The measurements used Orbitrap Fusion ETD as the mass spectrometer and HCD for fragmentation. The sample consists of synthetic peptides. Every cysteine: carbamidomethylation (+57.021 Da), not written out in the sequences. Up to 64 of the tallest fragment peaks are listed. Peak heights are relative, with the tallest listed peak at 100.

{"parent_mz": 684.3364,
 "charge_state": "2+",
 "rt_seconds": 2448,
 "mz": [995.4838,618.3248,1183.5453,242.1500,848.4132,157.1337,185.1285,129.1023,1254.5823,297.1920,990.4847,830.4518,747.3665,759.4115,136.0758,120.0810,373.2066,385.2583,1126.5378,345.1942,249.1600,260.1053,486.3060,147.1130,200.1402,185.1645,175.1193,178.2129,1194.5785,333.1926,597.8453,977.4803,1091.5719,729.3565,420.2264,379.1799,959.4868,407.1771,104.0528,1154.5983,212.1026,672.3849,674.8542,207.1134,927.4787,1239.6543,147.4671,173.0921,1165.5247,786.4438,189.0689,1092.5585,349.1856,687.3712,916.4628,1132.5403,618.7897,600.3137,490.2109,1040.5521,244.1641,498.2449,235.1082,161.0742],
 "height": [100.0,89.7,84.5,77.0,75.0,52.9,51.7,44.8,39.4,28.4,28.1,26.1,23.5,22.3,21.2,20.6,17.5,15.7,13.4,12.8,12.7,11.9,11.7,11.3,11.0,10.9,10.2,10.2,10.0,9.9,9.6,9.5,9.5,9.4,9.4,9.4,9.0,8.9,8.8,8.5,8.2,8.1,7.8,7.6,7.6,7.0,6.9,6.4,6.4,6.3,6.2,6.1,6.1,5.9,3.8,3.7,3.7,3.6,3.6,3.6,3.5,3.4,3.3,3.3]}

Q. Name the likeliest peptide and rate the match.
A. IAGMFTEPTSWK (confidence 99%)

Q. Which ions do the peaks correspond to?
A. 104.0528 [imm(M)], 120.0810 [imm(F)], 129.1023 [y1-H2O], 147.1130 [y1], 157.1337 [a2], 161.0742 [internal GM-CO], 185.1285 [b2], 189.0689 [internal GM], 242.1500 [b3], 260.1053 [internal AGM], 333.1926 [y2], 407.1771 [internal AGMF], 420.2264 [y3], 498.2449 [y8(2+)], 600.3137 [y5-H2O], 618.3248 [y5], 618.7897 [y11-H2O(2+)], 729.3565 [y6-H2O], 747.3665 [y6], 848.4132 [y7], 977.4803 [y8-H2O], 995.4838 [y8], 1165.5247 [y10-H2O], 1183.5453 [y10], 1254.5823 [y11]

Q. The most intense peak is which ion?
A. Identity of m/z 995.4838: y8 - the last 8 residues (FTEPTSWK), charge 1+.